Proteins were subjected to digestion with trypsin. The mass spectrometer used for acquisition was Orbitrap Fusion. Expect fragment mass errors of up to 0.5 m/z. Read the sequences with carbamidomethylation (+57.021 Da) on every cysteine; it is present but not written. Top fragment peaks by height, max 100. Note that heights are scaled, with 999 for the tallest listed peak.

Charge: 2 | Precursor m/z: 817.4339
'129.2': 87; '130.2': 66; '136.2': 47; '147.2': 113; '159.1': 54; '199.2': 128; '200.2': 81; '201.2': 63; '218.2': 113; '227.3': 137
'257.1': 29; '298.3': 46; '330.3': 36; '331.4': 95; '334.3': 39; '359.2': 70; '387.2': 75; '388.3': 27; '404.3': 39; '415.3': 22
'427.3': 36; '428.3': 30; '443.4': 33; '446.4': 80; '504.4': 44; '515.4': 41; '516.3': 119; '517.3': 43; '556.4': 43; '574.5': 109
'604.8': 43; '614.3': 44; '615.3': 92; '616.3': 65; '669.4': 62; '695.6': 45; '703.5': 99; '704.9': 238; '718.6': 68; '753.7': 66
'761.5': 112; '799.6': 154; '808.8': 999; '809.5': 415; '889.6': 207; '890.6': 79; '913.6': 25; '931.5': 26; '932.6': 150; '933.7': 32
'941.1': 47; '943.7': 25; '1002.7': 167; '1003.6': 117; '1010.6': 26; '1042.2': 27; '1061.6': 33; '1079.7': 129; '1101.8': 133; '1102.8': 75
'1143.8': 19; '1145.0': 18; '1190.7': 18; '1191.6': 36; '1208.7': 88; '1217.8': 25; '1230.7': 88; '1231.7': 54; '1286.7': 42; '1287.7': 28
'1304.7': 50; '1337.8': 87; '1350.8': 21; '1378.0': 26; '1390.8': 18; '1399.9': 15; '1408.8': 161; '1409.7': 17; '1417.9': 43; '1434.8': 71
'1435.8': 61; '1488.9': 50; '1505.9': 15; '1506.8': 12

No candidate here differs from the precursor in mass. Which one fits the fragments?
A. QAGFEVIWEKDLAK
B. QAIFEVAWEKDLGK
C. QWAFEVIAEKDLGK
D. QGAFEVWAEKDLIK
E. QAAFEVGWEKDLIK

A fits best. Matches (b and y ions) = 19 for A, 5 for B, 5 for C, 12 for D and 9 for E.

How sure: 0.99
Peaks accounted for:
129.2 → y1-H2O
147.2 → y1
159.1 → immonium W
200.2 → b2
218.2 → y2
257.1 → b3
331.4 → y3
387.2 → b4-NH3
388.3 → b4-NH3 isotope
404.3 → b4
446.4 → y4
515.4 → b5-H2O
516.3 → b5-NH3
517.3 → b5-NH3 isotope
556.4 → y5-H2O
574.5 → y5
614.3 → b6-H2O
615.3 → b6-NH3
703.5 → y6
808.8 → parent-H2O++
889.6 → y7
890.6 → y7 isotope
913.6 → b8-H2O
931.5 → b8
1002.7 → y8
1003.6 → y8 isotope
1101.8 → y9
1102.8 → y9 isotope
1230.7 → y10
1231.7 → y10 isotope
1286.7 → b11-NH3
1287.7 → b11-NH3 isotope
1378.0 → y11
1417.9 → y12-NH3
1434.8 → y12
1435.8 → y12 isotope
1488.9 → y13-NH3